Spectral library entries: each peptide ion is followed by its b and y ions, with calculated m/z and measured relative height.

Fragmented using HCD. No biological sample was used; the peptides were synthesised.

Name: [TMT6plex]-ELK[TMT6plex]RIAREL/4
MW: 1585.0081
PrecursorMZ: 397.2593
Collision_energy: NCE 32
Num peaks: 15
132.102 13 y1
329.223 69 b4+++
359.213 97 b1
366.918 10 b5+++
372.247 46 y7+++
379.238 10 y6++
390.597 22 b6+++
409.941 54 y8+++
415.281 98 b3++
417.246 8 y3
442.631 13 b7+++
472.297 48 b2
488.283 100 y4
585.392 7 b6++
601.367 60 y5

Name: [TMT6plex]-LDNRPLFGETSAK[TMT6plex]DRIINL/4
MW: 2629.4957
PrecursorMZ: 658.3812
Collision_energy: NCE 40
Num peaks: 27
132.102 4 y1
246.145 7 y2
343.254 27 b1
364.716 26 b4++
413.243 1 b5++
458.281 100 b2
469.785 4 b6++
543.319 5 b7++
571.830 7 b8++
572.324 16 b3
586.372 4 y8++
628.414 25 y5
636.351 15 b9++
668.370 25 b14+++
680.411 11 y10++
686.875 4 b10++
725.081 26 y17+++
728.425 4 b4
730.391 4 b11++
743.441 18 y6
758.099 3 b16+++
765.909 3 b12++
773.444 23 y12++
825.478 36 b5
846.978 15 y13++
903.520 5 y14++
952.046 14 y15++

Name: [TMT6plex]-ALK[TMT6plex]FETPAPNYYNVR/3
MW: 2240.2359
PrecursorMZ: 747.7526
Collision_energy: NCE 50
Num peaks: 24
175.119 62 y1
274.187 14 y2
301.207 100 b1
386.278 23 b3++
388.230 11 y3
414.291 41 b2
459.812 14 b4++
524.334 46 b5++
551.294 10 y4
574.858 24 b6++
623.384 5 b7++
658.903 10 b8++
707.429 3 b9++
714.357 9 y5
771.549 13 b3
828.400 9 y6
918.618 4 b4
925.453 13 y7
996.490 5 y8
1047.660 9 b5
1093.542 12 y9
1148.708 3 b6
1194.590 3 y10
1323.633 2 y11

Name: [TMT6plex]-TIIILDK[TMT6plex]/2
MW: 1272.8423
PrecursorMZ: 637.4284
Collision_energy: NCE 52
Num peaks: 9
331.218 100 b1
376.276 38 y1
444.302 64 b2
491.303 8 y2
557.386 27 b3
604.387 6 y3
670.470 4 b4
717.471 3 y4
830.555 1 y5

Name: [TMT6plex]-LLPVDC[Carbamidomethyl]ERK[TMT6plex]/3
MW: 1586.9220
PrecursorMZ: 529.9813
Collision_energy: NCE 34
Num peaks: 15
266.692 12 y2++
331.213 4 y3++
343.254 26 b1
376.276 16 y1
411.229 100 y4++
456.338 49 b2
468.742 3 y5++
553.391 1 b3
566.803 26 y7++
606.834 3 b8++
623.345 18 y8++
652.460 7 b4
767.486 33 b5
1056.560 1 b7
1132.598 2 y7